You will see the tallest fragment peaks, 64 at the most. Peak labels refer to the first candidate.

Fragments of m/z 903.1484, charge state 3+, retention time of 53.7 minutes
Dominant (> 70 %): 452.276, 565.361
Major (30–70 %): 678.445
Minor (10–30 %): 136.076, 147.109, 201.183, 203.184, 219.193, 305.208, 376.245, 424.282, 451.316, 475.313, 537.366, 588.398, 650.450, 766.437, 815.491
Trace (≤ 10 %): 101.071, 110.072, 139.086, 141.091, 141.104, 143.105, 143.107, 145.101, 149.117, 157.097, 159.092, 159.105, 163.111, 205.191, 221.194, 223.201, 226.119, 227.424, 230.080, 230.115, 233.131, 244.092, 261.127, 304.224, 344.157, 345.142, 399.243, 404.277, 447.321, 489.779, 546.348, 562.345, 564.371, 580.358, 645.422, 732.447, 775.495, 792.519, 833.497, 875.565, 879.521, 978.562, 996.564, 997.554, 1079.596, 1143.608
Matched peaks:
| m/z | ion |
|---|---|
| 101.071 | Imm-Q |
| 136.076 | Imm-Y |
| 159.092 | Imm-W |
| 305.208 | whole tag |
| 376.245 | b1 |
| 447.321 | a2 |
| 451.316 | y1 |
| 475.313 | b2 |
| 562.345 | y2-H2O |
| 580.358 | y2 |
| 588.398 | b3 |
| 645.422 | b4 |
| 732.447 | b5 |
| 766.437 | y3 |
| 815.491 | b6-H2O |
| 833.497 | b6 |
| 879.521 | y4 |
| 978.562 | b7-H2O |
| 996.564 | b7 |
| 1079.596 | b8-CH4SO |
| 1143.608 | b8 |
Likeliest peptide: [iTRAQ8plex]-AVIGSTYM[Oxidation]LTQDEVLWEK[iTRAQ8plex] (99%)
Chemical formula: C108[13C]14H195N27[15N]2O37S
Calculated monoisotopic mass: 2706.4400 Da
Mass error: -6.1 ppm
Matched intensity: 29%
Bonds covered: 12 of 17
From protein: Major vault protein (MVP, A0A452DVK6)
Protein's organism: Capra hircus
Observed mass: 2706.423 Da

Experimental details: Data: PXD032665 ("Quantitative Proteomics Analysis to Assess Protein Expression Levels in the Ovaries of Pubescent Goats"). The specimen is from Capra hircus. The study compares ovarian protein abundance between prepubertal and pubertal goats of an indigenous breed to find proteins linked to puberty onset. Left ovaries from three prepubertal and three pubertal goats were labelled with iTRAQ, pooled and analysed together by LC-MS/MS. Sample details: strain: Anhui white goat; material: ovary; itraq mix: prepubertal and pubertal ovaries. The enzyme used for digestion was trypsin. Tandem mass spectra were obtained on Q Exactive HF.